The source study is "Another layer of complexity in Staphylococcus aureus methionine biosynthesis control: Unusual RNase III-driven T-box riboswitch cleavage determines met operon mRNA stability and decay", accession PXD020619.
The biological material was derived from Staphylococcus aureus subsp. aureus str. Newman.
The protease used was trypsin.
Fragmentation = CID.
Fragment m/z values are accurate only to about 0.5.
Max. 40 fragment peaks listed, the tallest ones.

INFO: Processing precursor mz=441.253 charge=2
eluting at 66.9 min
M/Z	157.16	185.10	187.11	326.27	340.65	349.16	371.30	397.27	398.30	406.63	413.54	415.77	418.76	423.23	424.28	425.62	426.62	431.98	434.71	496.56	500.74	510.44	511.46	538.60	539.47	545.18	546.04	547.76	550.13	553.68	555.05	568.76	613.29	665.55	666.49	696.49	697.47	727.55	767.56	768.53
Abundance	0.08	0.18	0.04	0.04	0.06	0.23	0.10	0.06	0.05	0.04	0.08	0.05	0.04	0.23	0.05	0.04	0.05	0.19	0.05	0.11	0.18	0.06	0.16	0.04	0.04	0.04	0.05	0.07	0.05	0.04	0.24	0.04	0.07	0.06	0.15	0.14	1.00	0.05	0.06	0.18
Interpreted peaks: 511.46: y5 | 697.47: y6 +W | 349.16: y6++ | 768.53: y7 +A | 185.10: b2 +IA | 371.30: b3 +W | 613.29: b5 +IE | 727.55: b7 +GG | 157.16: a2
Putative IDs: {"IAWIEGGK(+8)": "high"}
Chemical formula: C35[13C]6H64N8[15N]2O11 | Intensity explained: 46% | Bond coverage: 5 of 7 | Observed mass: 880.491 Da | Stretches of unproven order: I4-E5